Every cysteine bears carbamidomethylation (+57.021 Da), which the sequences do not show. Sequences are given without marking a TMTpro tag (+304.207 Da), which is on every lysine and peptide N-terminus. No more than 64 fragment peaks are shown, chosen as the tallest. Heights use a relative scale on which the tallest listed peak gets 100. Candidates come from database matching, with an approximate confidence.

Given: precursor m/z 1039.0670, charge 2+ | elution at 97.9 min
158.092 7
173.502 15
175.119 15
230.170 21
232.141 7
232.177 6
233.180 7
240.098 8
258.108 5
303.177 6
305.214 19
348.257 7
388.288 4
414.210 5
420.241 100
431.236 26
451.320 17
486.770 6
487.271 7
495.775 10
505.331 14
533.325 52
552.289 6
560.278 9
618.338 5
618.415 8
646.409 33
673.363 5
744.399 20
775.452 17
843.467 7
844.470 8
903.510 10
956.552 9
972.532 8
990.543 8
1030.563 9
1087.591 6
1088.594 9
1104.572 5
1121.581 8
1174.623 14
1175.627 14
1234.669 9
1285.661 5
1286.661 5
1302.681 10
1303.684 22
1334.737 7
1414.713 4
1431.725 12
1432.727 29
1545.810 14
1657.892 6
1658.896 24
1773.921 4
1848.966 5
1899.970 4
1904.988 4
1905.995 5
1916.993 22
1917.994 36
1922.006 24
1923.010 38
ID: DLIEQSMLVALEQAGR, probability 99%
Modifications: only the fixed ones; Molecular formula: C83[13C]7H154N22[15N]2O29S; Precursor mass error: -0.7 ppm; Matched intensity: 58%; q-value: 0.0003; Species: Rattus norvegicus; Measured neutral mass: 2076.119 Da
Peak assignments: y1 (175.119) | y2 (232.141) | y3 (303.177) | y4 (431.236) | y5 (560.278) | y6 (673.363) | y7 (744.399) | y8 (843.467) | y9 (956.552) | y10 (1087.591) | y11 (1174.623) | y12 (1302.681) | y13 (1431.725) | y15 (1657.892) | b1 (420.241) | b2 (533.325) | b3 (646.409) | b4 (775.452) | b5 (903.510) | b6 (990.543) | b7 (1121.581) | b8 (1234.669) | y1-NH3 (158.092) | y4-NH3 (414.210) | y12-NH3 (1285.661) | b6-H2O (972.532) | a2 (505.331) | a3 (618.415) | parent-NH3 2+ (1030.563) | internal EQ-H2O (240.098) | internal EQ (258.108) | whole tag (305.214) | y8 isotope (844.470) | y11 isotope (1175.627) | y12-NH3 isotope (1286.661)

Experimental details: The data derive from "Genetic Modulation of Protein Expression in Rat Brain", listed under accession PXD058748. The analysed material came from Rattus norvegicus. Experimental condition: material: whole brain. The peptides come from proteins digested with trypsin. Instrument used: Orbitrap Fusion. Fragmentation used: HCD.